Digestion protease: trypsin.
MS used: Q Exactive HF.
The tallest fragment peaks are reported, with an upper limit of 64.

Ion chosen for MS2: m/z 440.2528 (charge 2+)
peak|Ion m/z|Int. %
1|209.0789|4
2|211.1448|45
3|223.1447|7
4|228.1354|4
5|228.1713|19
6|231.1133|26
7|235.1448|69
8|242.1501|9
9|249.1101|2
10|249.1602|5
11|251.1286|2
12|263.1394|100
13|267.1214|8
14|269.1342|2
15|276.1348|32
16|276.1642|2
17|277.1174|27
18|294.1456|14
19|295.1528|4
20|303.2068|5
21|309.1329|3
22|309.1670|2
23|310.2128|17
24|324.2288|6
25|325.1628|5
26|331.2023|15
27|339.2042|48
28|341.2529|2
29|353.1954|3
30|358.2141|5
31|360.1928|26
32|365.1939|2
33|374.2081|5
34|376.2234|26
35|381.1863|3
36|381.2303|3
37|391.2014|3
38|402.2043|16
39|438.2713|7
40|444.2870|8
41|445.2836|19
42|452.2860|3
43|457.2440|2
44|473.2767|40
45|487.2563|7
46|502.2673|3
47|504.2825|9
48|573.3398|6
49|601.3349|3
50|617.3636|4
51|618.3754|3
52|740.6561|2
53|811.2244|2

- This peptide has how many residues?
  7 amino acid residues.

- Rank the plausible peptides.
  VYIPLQF (prob. 0.90)

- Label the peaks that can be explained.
  211.14 is internal-IP; 235.14 is a(2)+; 242.15 is internal-LQ; 263.14 is b(2)+; 276.13 is y(2)-H2O+; 277.12 is y(2)-NH3+; 294.15 is y(2)+; 324.23 is internal-IPL; 339.20 is internal-PLQ; 358.21 is b(3)-H2O+; 374.21 is internal-YIP; 376.22 is b(3)+; 445.28 is a(4)+; 452.29 is internal-IPLQ; 473.28 is b(4)+; 487.26 is y(4)-NH3+; 504.28 is y(4)+; 617.36 is y(5)+

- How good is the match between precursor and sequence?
  By calculation the m/z is 440.2524, which means an error of +1.0 ppm.

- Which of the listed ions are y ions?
  y2, y4 and y5.

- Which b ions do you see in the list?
  b2, b3 and b4.

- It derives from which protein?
  Alaserpin isoform X2 (LOC113511617, A0A6J1WJX6), residues 114 to 120; number of other genes with the same peptide: 1.